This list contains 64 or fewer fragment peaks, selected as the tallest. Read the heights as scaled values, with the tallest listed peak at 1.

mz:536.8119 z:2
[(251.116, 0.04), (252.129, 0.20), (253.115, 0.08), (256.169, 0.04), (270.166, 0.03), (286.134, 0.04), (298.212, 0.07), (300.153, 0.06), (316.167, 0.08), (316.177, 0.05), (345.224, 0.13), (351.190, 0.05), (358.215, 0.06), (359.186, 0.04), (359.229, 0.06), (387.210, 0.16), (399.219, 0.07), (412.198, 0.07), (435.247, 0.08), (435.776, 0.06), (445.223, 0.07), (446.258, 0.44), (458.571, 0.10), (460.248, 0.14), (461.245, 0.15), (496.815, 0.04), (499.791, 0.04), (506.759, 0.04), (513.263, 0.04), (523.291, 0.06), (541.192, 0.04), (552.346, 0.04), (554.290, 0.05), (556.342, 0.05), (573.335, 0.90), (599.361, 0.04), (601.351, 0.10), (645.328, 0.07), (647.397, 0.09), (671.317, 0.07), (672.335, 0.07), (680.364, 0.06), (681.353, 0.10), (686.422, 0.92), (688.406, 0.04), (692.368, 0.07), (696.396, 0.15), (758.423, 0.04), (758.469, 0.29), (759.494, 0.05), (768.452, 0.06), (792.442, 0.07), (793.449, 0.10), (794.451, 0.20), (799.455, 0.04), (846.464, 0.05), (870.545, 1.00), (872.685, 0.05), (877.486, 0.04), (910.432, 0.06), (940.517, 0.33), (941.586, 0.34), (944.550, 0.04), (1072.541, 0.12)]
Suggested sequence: MALALLDAVR
Confidence: high, 99%
Competing matches: none
Formula: C47H85N13O13S; Theoretical neutral mass: 1071.6111 Da; Precursor error: -1.7 ppm; Matched intensity: 46%; Bonds covered: 7 of 9; Species: Homo sapiens; Order taken from the database: A8-R10
Annotated peaks: y8 = 870.55 | y6 = 686.42 | y5 = 573.34 | y9 = 941.59 | b4 = 387.21 | y4 = 460.25 | y3 = 345.22 | b3 = 316.17 | LAL internal = 298.21 | y8 2+ = 435.78

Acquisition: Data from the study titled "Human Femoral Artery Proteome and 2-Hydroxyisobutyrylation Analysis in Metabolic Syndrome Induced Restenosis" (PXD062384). Sampled organism(s): Homo sapiens. The study examines how metabolic syndrome relates to restenosis after stenting in peripheral arterial disease, profiling the proteome and lysine 2-hydroxyisobutyrylation (Khib) in human femoral artery tissue. Whole-proteome and Khib-modified peptide analyses were performed on restenotic vessels from patients with and without metabolic syndrome. Peptides were generated by digestion with trypsin. Run on timsTOF Pro. Fragment peaks have been charge-reduced to 1+ wherever their charge could be determined.